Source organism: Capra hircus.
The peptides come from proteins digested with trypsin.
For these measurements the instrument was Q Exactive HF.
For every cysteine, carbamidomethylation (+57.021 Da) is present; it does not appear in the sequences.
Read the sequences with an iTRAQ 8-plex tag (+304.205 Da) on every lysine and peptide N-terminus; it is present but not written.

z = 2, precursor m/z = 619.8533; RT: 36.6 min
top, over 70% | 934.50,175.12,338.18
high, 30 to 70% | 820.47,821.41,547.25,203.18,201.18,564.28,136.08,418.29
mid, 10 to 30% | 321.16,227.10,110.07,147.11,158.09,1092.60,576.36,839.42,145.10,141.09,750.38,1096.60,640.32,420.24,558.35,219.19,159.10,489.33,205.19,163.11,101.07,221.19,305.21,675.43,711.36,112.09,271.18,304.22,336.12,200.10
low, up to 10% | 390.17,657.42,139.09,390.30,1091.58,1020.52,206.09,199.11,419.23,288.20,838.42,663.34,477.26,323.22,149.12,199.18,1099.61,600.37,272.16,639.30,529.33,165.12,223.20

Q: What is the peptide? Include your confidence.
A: LASVPEYR
Assignment confidence: near certain, 99%

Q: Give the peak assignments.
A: y1 at 175.12, y2 at 338.18, y7 at 821.41, y4-NH3 at 547.25, y4 at 564.28, imm(Y) at 136.08, b1 at 418.29, y2-NH3 at 321.16, internal-PE at 227.10, y1-NH3 at 158.09, b3 at 576.36, y6 at 750.38, b3-H2O at 558.35, b2 at 489.33, b4 at 675.43, imm(R-NH3) at 112.09, b4-H2O at 657.42, a1 at 390.30, internal-PE-CO at 199.11, y5 at 663.34